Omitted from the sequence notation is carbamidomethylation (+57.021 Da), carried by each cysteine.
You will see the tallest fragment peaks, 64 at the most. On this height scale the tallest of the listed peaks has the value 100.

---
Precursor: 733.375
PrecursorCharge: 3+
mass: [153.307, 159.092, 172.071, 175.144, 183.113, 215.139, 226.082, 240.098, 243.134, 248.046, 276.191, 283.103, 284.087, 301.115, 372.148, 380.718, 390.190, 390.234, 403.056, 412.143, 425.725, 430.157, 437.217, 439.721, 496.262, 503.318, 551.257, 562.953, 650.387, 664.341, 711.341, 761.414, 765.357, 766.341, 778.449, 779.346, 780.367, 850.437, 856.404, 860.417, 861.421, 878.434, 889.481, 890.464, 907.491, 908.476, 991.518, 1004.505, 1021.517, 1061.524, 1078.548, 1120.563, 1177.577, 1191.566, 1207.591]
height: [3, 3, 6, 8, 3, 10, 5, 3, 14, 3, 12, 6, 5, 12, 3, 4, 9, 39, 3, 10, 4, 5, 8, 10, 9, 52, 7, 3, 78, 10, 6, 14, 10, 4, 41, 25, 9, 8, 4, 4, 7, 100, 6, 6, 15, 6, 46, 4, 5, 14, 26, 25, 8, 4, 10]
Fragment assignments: 991.52 = y8, 496.26 = y8²⁺, 1078.55 = y9, 1120.56 = b9, 1207.59 = b10, 1061.52 = y9-NH3
Rank 1: LDVEFLKQM(+15.99)SKEMDVEIK [60%]
Neutral mass: 2197.103 Da

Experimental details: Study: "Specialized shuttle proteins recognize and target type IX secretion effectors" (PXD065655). Derived from Flavobacterium johnsoniae. Experimental condition: strain: CJ1827 (streptomycin-resistant derivative of ATCC 17061); material: cell lysate; medium: Casitone Yeast Extract (CYE); extract: anti-GFP co-immunoprecipitation after DSSO cross-linking. The protease used was trypsin. These spectra were measured on Q Exactive Plus. Fragment peaks have been charge-reduced to 1+ wherever their charge could be determined.